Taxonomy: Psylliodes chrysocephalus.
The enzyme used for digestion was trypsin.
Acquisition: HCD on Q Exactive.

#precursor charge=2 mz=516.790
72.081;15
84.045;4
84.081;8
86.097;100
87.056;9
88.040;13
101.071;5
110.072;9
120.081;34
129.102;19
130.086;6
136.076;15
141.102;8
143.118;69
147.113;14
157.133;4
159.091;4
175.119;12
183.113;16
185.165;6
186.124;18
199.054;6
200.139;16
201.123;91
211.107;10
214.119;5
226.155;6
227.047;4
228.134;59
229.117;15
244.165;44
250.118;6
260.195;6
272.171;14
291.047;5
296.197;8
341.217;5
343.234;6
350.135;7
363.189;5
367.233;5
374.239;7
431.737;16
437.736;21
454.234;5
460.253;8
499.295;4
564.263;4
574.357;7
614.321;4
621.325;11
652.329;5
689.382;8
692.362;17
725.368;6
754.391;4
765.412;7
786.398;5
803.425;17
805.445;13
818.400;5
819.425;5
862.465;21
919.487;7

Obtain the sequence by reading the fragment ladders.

Taking the precursor at m/z 516.790 with its charge of 2+, we get a neutral mass of 1031.565 Da.

y fragments, read from the C-terminus, starting with one water and one proton (19.018):
y1 147.113: +128.095 = K
y2 244.165: +97.052 = P
y3 343.234: +99.069 = V
y5 621.325: +278.091 = a gap that could be D + Y, or F + M, or M + M(+15.99)
y6 692.362: +71.037 = A
y7 805.445: +113.083 = L/I
y8 919.487: +114.042 = N
Delta (MH+ - last y): 113.09 = L/I

For the b series, read from the N-terminus and start from a proton (1.007):
b2 228.134: +227.127 = a gap that could be A + R, or L/I + N, or Q + V
b3 341.217: +113.083 = L/I

Sequence with mass gaps: LNLA{278.091}VPK. Mass does not tell L from I, so L stands for either.

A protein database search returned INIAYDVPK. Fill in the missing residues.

278.091 = YD (calculated 278.090)
Calculated mass 1031.565 Da; observed 1031.565 Da.

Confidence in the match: high, 99%
Interpreted peaks: imm. L/I = 86.097 | b_2 = 228.134 | y_2 = 244.165 | y_1-H2O = 129.102 | y_6 = 692.362 | a_2 = 200.139 | imm. Y = 136.076 | imm. V = 72.081 | y_1 = 147.113 | imm. D = 88.040 | y_7 = 805.445 | y_5 = 621.325 | b_2-NH3 = 211.107 | imm. N = 87.056 | y_8 2+ = 460.253 | imm. K-NH3 = 84.081 | y_8 = 919.487 | int(AYD) = 350.135 | y_1-NH3 = 130.086 | y_3 = 343.234 | y_2-H2O = 226.155 | b_3 = 341.217
Likely co-fragmented peptide: DLNDSINLK (2+, m/z 516.27): b_2 = 229.117 | y_2 = 260.195 | y_3 = 374.239 | y_5 = 574.357 | y_6 = 689.382 | y_7 = 803.425